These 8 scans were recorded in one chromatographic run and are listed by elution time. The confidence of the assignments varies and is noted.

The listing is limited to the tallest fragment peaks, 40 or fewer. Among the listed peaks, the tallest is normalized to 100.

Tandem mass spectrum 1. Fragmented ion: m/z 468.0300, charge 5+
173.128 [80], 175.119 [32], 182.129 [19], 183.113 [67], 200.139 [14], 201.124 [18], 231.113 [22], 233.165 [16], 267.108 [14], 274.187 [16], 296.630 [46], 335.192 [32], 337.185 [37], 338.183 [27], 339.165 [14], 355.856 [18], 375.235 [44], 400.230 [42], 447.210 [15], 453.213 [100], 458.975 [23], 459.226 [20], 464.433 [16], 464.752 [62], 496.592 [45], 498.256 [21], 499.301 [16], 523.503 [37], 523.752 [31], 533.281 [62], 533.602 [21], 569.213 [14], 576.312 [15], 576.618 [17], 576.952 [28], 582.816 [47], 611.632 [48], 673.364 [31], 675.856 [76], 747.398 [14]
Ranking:
1. Q(+0.98)VQFSEEHWVHESGRPVQR (0.55)
2. QVQFSEEHWVHESGRPVQR picked at isotope +1 (0.25)
3. QVQ(+0.98)FSEEHWVHESGRPVQR (0.15)
Fragment assignments (top candidate): {"y1": 175.119, "a2": 201.124, "b3-H2O": 339.165, "y9+++": 355.856, "y7++": 400.230, "int VHES": 453.213, "y8++": 464.752, "y12+++": 496.592, "y4": 499.301, "y9++": 533.281, "y10++": 582.816, "y15+++": 611.632, "y11++": 675.856}

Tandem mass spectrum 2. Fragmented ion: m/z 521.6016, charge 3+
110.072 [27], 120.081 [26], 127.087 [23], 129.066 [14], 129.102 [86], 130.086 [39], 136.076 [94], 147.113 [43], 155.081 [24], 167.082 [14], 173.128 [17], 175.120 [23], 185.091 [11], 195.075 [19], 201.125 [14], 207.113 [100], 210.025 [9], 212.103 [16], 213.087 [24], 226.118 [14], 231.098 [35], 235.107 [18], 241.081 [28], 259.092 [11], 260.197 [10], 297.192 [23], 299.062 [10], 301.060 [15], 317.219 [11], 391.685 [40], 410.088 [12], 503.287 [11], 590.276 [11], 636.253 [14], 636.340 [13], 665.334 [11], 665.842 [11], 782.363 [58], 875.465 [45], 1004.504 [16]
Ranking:
1. AYGPGIEPTGN(+0.98)MVKK (0.90)
Fragment assignments: {"y1-H2O": 129.102, "y1-NH3": 130.086, "imm Y": 136.076, "y1": 147.113, "a2": 207.113, "int GPG": 212.103, "b2": 235.107, "y12++": 636.340, "y8": 875.465, "y9": 1004.504}

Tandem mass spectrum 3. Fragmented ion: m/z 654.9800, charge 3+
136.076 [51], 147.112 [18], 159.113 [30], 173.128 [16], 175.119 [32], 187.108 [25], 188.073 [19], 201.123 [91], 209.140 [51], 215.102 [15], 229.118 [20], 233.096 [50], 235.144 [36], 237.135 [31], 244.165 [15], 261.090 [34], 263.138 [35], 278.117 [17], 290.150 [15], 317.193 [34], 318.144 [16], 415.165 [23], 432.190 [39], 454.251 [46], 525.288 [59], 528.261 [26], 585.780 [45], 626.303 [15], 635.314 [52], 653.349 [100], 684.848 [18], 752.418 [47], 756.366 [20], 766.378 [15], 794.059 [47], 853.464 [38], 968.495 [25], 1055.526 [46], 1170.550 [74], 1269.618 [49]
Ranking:
1. (+43.01)-MEKYVVDSDTVQAHAAR (0.90)
2. MEK(+43.01)YVVDSDTVQAHAAR (0.10)
Positional isomers that this scan does not fully resolve.
Fragment assignments (top candidate): {"imm Y": 136.076, "int TV-CO": 173.128, "y1": 175.119, "int VD-CO": 187.108, "int TV": 201.123, "int VD": 215.102, "int YV-CO": 235.144, "int YV": 263.138, "y3": 317.193, "b3-NH3": 415.165, "b3": 432.190, "y4": 454.251, "y5": 525.288, "y10++": 528.261, "y11++": 585.780, "y12-H2O++": 626.303, "y12++": 635.314, "y6": 653.349, "y13++": 684.848, "y7": 752.418, "y14++": 766.378, "y8": 853.464, "y9": 968.495, "y10": 1055.526, "y11": 1170.550, "y12": 1269.618}

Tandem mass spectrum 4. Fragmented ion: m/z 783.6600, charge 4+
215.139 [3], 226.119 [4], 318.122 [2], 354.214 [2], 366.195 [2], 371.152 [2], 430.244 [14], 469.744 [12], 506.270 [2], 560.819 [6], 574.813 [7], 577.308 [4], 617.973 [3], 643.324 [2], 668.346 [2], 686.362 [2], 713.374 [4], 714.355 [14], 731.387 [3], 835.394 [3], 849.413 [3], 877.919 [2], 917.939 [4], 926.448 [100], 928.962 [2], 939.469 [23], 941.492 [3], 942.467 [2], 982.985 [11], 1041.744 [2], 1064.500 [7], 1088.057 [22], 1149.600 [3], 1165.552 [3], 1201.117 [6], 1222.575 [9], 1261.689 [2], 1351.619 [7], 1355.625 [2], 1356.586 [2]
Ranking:
1. QPPVTHAPQPLLPGSVRPLPC(+57.02)GPQEAAC(+57.02)R picked at isotope +1 (0.90)
Fragment assignments: {"b2": 226.119, "y2-NH3": 318.122, "b7++": 366.195, "b9-H2O++": 469.744, "b5-NH3": 506.270, "b11-H2O++": 574.813, "y17+++": 617.973, "b6-NH3": 643.324, "b7-H2O": 713.374, "b7-NH3": 714.355, "b7": 731.387, "y15++": 849.413, "y16++": 877.919, "y17-NH3++": 917.939, "y17++": 926.448, "b9-NH3": 939.469, "y18++": 982.985, "y20++": 1088.057, "b11-NH3": 1149.600, "b12-H2O": 1261.689, "y12": 1355.625}

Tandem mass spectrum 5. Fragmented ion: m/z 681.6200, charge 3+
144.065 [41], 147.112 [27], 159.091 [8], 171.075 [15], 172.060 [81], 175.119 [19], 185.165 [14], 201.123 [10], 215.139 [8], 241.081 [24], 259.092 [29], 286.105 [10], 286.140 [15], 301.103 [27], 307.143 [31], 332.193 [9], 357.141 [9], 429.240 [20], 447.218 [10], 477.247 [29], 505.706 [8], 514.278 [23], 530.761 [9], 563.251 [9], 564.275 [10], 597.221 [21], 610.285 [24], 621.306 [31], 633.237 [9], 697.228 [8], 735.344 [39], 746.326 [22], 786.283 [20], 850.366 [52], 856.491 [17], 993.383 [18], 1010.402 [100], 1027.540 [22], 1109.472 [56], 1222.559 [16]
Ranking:
1. C(+57.02)EEETTALVC(+57.02)DNGSGLC(+57.02)K (0.99)
Fragment assignments: {"y1": 147.112, "int EE-H2O": 241.081, "int EE": 259.092, "y2": 307.143, "y4": 477.247, "y9++": 505.706, "y5": 564.275, "y6": 621.306, "y7": 735.344, "y8": 850.366, "y9-NH3": 993.383, "y9": 1010.402, "y10": 1109.472, "y11": 1222.559}

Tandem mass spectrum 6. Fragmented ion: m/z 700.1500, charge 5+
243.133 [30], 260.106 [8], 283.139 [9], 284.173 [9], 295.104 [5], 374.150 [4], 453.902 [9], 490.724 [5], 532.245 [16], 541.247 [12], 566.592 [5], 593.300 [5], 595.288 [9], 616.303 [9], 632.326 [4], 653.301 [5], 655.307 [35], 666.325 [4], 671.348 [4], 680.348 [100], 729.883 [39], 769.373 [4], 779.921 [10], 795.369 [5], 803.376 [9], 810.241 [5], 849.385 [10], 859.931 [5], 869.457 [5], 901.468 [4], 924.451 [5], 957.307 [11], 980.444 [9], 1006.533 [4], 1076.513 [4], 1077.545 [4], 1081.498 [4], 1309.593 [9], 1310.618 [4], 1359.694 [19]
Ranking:
1. IEPSSSHVAEGQTLDLNC(+57.02)VVPGQAHAQVTWHK picked at isotope +1 (0.60)
Fragment assignments: {"b2": 243.133, "int C(+57.02)V": 260.106, "int PGQ": 283.139, "y2": 284.173, "int NC(+57.02)V": 374.150, "y12+++": 453.902, "b13-H2O++": 653.301, "y12-H2O++": 671.348, "y12++": 680.348, "y13++": 729.883, "y7": 869.457, "y8": 1006.533, "b11-H2O": 1076.513, "y9": 1077.545, "y12": 1359.694}

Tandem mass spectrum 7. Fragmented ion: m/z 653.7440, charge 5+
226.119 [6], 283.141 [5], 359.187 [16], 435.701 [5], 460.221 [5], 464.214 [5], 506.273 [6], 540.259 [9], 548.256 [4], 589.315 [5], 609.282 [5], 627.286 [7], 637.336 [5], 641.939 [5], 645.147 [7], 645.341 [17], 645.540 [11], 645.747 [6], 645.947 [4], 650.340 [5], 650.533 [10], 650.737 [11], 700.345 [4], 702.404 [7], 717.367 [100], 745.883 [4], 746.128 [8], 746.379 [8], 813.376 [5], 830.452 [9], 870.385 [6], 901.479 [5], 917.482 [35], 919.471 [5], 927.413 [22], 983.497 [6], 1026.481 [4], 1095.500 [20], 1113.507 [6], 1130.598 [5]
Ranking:
1. (+43.01)-KLKGTEDELDKYSEALKDAQEKLELAEK (0.60)
Fragment assignments: {"y5": 589.315, "y11++": 637.336, "parent-NH3^5": 650.340, "y6": 702.404, "y16++": 901.479}

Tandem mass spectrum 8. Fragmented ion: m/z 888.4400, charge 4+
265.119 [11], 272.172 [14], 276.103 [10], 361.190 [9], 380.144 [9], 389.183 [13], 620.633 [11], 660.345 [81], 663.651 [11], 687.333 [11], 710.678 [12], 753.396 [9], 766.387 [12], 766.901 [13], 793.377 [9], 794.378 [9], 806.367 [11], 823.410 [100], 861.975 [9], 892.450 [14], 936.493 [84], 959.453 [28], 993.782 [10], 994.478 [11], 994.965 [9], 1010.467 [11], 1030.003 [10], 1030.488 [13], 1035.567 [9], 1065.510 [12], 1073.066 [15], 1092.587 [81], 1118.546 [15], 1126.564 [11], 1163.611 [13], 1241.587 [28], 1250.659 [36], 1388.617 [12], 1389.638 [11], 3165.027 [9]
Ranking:
1. TYDQ(+0.98)GFVYYRPAGGGVGAGAAAVASAGVIYPYQPR (0.85)
2. TYDQGFVYYRPAGGGVGAGAAAVASAGVIYPYQPR picked at isotope +1 (0.05)
A deamidated peptide is hard to tell from a heavier isotope of the unmodified one.
Fragment assignments (top candidate): {"b2": 265.119, "y2": 272.172, "b3": 380.144, "int PYQ": 389.183, "y5": 660.345, "y6": 823.410, "y7": 936.493, "b19++": 959.453, "b20++": 994.965, "b21++": 1030.488, "y8": 1035.567, "y9": 1092.587, "y10": 1163.611, "y11": 1250.659}

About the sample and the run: Sampled organism(s): Homo sapiens. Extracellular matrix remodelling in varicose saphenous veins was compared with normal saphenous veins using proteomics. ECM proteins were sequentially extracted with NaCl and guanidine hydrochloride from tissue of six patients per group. Conditions of this sample: material: saphenous vein tissue; clinical group: varicose vein; extract: 4 M guanidine hydrochloride extract. Protein cleavage by trypsin. The spectra were recorded with HCD fragmentation.